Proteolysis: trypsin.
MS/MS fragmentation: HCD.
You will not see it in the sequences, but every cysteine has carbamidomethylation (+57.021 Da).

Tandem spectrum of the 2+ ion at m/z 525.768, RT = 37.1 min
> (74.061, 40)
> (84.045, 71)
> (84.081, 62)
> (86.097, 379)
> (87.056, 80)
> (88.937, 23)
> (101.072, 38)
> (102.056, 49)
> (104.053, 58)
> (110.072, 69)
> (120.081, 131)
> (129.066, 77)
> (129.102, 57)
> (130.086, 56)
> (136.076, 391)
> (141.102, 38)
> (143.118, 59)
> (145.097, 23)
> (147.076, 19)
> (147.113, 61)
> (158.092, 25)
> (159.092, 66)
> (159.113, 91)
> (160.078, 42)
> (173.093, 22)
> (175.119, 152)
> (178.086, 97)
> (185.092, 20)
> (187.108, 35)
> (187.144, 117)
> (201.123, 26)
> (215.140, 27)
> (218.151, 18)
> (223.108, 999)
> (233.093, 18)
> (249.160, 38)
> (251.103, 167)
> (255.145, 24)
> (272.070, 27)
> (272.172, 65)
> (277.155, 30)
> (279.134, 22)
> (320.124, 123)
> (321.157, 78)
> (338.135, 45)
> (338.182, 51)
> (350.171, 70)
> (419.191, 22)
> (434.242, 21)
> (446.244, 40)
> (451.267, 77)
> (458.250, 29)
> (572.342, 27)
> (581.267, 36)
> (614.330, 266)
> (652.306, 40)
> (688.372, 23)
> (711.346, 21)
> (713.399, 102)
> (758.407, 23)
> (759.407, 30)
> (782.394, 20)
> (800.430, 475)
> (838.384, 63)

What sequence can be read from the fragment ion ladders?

At charge 2+, a precursor m/z of 525.768 gives a neutral mass of 1049.521 Da.

The y series is read from the C-terminus and starts from water plus a proton (19.018):
y1 175.119: +156.101 = R
y2 338.182: +163.063 = Y
y3 451.267: +113.085 = L/I
y4 614.330: +163.063 = Y
y5 713.399: +99.069 = V
y6 800.430: +87.031 = S
Delta (MH+ - last y): 250.10 = a gap that fits S + Y (order open)

b ladder, starting at 1.007 for a proton, read from the N-terminus:
b2 251.103: +250.096 = a gap that fits S + Y (order open)
b3 338.135: +87.032 = S

The steps fix <250.096>SVYLYR, where a mass stands for residues that they leave open. Mass does not tell L from I, so L stands for either.

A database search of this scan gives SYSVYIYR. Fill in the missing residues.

SY weighs 250.095, for the gap of 250.096.
The whole peptide comes to 1049.518 Da, against 1049.521 measured.

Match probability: 0.99
Peak annotations: a2 = 223.108 | y6 = 800.430 | Y immonium = 136.076 | L/I immonium = 86.097 | y4 = 614.330 | b2 = 251.103 | y1 = 175.119 | b3-H2O = 320.124 | y5 = 713.399 | int(SV-CO) = 159.113 | y2-NH3 = 321.157 | y3 = 451.267 | int(YSV) = 350.171 | y2 = 338.182 | b3 = 338.135 | int(YI-CO) = 249.160 | int(SV) = 187.108 | int(YI) = 277.155 | y1-NH3 = 158.092 | b4-H2O = 419.191 | y3-NH3 = 434.242 | b2-H2O = 233.093